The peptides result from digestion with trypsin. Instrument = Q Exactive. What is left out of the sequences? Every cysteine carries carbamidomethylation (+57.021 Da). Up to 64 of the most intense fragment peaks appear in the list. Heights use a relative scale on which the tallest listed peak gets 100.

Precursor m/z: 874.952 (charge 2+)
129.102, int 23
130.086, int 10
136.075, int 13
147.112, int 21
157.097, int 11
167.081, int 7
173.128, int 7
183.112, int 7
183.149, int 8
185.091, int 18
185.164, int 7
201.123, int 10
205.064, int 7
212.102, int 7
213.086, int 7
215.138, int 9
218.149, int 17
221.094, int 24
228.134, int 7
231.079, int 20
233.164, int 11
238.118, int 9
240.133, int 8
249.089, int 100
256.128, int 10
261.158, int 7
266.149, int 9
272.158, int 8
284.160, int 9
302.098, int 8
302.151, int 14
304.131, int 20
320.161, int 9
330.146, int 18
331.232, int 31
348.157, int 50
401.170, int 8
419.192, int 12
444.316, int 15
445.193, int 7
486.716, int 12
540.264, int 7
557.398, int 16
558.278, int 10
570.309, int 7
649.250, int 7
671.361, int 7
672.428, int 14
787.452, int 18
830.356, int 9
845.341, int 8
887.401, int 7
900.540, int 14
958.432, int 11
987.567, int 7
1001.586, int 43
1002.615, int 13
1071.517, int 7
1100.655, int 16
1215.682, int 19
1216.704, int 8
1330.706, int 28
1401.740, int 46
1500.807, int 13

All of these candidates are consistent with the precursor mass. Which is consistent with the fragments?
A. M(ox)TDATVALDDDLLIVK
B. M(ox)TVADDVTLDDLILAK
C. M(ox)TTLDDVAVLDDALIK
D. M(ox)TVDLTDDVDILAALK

B, that is, M(ox)TVADDVTLDDLILAK.

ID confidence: 99%
Annotation: {"b2": 249.089, "b3": 348.157, "y13": 1401.740, "y9": 1001.586, "y3": 331.232, "y12": 1330.706, "a2": 221.094, "y1-H2O": 129.102, "y1": 147.112, "b2-H2O": 231.079, "y11": 1215.682, "b3-H2O": 330.146, "y7": 787.452, "b2-CH4SO": 185.091, "y2": 218.149, "y10": 1100.655, "y5": 557.398, "y4": 444.316, "y6": 672.428, "y8": 900.540, "y14": 1500.807, "b4": 419.192, "y1-NH3": 130.086, "y2-NH3": 201.123, "b3-CH4SO": 284.160, "a3": 320.161, "int. TL": 215.138, "int. ADD": 302.098, "int. TVA": 272.158, "b6": 649.250, "int. TLDD": 445.193}